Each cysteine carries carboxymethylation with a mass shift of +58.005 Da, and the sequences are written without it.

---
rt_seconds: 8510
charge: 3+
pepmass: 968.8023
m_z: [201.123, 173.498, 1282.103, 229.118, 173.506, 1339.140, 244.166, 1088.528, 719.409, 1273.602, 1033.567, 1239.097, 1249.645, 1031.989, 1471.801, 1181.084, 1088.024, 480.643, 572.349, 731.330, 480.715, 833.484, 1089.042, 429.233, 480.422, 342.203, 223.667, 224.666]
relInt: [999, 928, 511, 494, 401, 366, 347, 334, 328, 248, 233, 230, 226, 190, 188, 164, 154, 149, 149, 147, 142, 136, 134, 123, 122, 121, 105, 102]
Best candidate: DLLSDWLDSTHGSEVTDNSIFSQLPK
Estimated confidence: 90%
Other candidates: none
Modified residues: none
Molecular formula: C127H194N32O46
Theoretical neutral mass: 2903.3825 Da
Precursor error: +0.9 ppm
Intensity explained: 55%
Bond coverage: 9 of 25
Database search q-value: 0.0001
Stretches of unproven order: D1-L2, L7-V15, T16-D17, N18-I20, F21-L24, P25-K26
Labelled peaks: 201.12 [a2+], 229.12 [b2+], 244.17 [y2+], 342.20 [b3+], 429.23 [b4+], 719.41 [y6+], 1033.57 [y9+], 1088.02 [y20++], 1088.53 [y20++ 13C], 1181.08 [y21++], 1249.65 [y11+], 1273.60 [y23-NH3++], 1282.10 [y23++]

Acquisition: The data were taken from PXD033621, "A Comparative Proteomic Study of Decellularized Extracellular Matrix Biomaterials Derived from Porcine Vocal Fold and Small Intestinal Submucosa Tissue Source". Taxon: Sus scrofa. Recorded for this sample: material: vocal fold; treatment: native (not decellularized). The sample was digested using trypsin. Acquisition was done on Orbitrap Fusion.